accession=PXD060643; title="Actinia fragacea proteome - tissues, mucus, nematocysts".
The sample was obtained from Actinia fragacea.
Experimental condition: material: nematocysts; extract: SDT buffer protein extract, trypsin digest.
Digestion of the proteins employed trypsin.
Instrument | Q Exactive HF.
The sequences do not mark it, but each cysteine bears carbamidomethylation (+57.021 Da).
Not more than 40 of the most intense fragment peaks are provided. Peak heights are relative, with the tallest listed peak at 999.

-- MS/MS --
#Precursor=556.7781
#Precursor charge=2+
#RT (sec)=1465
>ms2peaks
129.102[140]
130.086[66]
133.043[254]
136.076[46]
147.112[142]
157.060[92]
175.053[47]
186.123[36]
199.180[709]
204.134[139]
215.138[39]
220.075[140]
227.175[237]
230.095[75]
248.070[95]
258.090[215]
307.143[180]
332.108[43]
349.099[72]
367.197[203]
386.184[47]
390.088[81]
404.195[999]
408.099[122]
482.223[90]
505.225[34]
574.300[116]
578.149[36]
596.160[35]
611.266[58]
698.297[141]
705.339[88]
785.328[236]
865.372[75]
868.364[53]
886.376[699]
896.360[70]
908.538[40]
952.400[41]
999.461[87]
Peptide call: LLTSSEDYGK
Chance of being right: 99%
Other candidates: none
Monoisotopic mass: 1111.5397 Da
Mass error: +1.7 ppm
Backbone bonds with an ion: 9 of 9
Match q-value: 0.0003
Source protein: Spectrin alpha chain, non-erythrocytic 1-like (LOC116308157, A0A6P8J9G7)
Residues whose order the peaks leave open: none
Peak annotations: 129.10 is y1-H2O; 130.09 is y1-NH3; 136.08 is imm. Y; 147.11 is y1; 186.12 is y2-H2O; 199.18 is a2; 204.13 is y2; 215.14 is LT internal; 227.18 is b2; 332.11 is SED internal; 367.20 is y3; 482.22 is y4; 611.27 is y5; 698.30 is y6; 785.33 is y7; 868.36 is y8-H2O; 886.38 is y8; 999.46 is y9
Probable second peptide in the scan: CSCMGIPCK (2+, m/z 556.72): 248.07 is b2; 307.14 is y2; 404.20 is y3; 408.10 is b3; 574.30 is y5; 596.16 is b5; 705.34 is y6; 865.37 is y7; 952.40 is y8